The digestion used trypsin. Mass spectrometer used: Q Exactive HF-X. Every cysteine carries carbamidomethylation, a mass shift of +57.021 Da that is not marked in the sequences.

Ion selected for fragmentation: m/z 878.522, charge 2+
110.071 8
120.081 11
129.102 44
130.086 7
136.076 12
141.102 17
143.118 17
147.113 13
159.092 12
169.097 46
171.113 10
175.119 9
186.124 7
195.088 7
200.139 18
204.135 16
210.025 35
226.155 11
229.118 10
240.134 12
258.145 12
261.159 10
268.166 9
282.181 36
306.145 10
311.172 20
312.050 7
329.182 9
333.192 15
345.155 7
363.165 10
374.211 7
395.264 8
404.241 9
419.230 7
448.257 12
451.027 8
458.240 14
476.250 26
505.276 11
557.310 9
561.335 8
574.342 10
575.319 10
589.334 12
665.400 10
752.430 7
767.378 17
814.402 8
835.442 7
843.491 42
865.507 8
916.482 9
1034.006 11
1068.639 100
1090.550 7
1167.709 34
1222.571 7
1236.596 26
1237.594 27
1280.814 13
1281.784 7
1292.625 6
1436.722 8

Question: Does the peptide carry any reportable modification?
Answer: The answer is no.

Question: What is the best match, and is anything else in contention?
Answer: GISAFIVPKPTAGLSLGK - confident

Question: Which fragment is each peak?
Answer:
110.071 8 none
120.081 11 immonium F
129.102 44 y1-18
130.086 7 y1-17
136.076 12 none
141.102 17 none
143.118 17 a2
147.113 13 y1
159.092 12 none
169.097 46 none
171.113 10 b2
175.119 9 none
186.124 7 y2-18
195.088 7 none
200.139 18 none
204.135 16 y2
210.025 35 none
226.155 11 none
229.118 10 none
240.134 12 b3-18
258.145 12 b3
261.159 10 none
268.166 9 none
282.181 36 none
306.145 10 int(SAF)
311.172 20 b4-18
312.050 7 none
329.182 9 b4
333.192 15 none
345.155 7 none
363.165 10 none
374.211 7 none
395.264 8 none
404.241 9 none
419.230 7 int(ISAF)
448.257 12 a5
451.027 8 none
458.240 14 b5-18
476.250 26 b5
505.276 11 none
557.310 9 none
561.335 8 none
574.342 10 none
575.319 10 none
589.334 12 b6
665.400 10 none
752.430 7 none
767.378 17 none
814.402 8 none
835.442 7 none
843.491 42 y9
865.507 8 none
916.482 9 none
1034.006 11 none
1068.639 100 y11
1090.550 7 none
1167.709 34 y12
1222.571 7 none
1236.596 26 none
1237.594 27 none
1280.814 13 none
1281.784 7 none
1292.625 6 none
1436.722 8 none